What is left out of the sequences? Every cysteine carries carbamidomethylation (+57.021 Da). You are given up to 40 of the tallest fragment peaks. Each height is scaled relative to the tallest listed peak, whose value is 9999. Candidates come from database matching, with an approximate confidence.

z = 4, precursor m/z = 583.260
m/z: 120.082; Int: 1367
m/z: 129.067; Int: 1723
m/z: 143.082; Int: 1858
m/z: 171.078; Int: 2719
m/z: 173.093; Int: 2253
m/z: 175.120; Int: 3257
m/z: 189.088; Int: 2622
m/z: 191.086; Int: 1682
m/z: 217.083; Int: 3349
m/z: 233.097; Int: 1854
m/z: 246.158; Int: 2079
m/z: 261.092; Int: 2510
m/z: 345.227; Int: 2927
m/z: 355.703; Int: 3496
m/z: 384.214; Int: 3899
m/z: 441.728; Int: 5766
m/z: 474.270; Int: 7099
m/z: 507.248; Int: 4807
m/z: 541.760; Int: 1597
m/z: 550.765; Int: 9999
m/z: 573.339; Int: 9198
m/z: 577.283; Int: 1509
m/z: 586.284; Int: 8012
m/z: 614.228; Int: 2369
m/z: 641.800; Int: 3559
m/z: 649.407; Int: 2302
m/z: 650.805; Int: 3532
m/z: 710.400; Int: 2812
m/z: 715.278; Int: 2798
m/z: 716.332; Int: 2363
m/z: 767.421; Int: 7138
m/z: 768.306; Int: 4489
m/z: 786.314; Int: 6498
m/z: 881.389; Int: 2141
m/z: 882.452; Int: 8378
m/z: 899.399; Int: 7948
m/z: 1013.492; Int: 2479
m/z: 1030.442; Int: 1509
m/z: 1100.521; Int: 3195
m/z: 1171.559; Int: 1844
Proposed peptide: TDEMHTALMEASMDGHVEVAR
P(correct): 0.99
Formula: C94H152N28O35S3
Cleavages seen: 17 of 20
Species: Trichoplusia ni
Observed mass: 2329.011 Da
Order taken from the database: T1-D2, E3-H5
Peak assignments: 173.09 -> int. TA, 175.12 -> y1, 189.09 -> a2, 217.08 -> b2, 233.10 -> int. EM-CO, 246.16 -> y2, 261.09 -> int. EM, 345.23 -> y3, 355.70 -> y6++, 384.21 -> y7++, 441.73 -> y8++, 474.27 -> y4, 507.25 -> y9++, 541.76 -> y10-H2O++, 550.77 -> y10++, 573.34 -> y5, 577.28 -> y11-H2O++, 586.28 -> y11++, 614.23 -> b5, 641.80 -> y12-H2O++, 650.81 -> y12++, 710.40 -> y6, 715.28 -> b6, 716.33 -> y13++, 767.42 -> y7, 768.31 -> b7-H2O, 786.31 -> b7, 881.39 -> b8-H2O, 882.45 -> y8, 899.40 -> b8, 1013.49 -> y9, 1030.44 -> b9, 1100.52 -> y10, 1171.56 -> y11

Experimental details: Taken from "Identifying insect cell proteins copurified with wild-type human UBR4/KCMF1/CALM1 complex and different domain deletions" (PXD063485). The origin of the sample is Trichoplusia ni. Human UBR4/KCMF1/CALM1 E4 ubiquitin ligase complexes (wild type and deletions of the KCMF1 ZZ-DZB domain, the UBR4 BS2 domain or the UBR4 UBL domain) were purified from insect cells. LC-MS identified insect proteins that copurify with the complexes, looking for proteins lost on domain deletion. Digests with three proteases were used to map the native N-termini of the copurified proteins. Each run is a combined search result covering several complex variants. Sample details: strain: High Five cells; material: purified recombinant human UBR4/KCMF1/CALM1 complex with copurified insect proteins; extract: HisTrap affinity and size-exclusion purification. Proteins were proteolysed with trypsin. Instrument: Orbitrap Exploris 480 (fragmentation by HCD).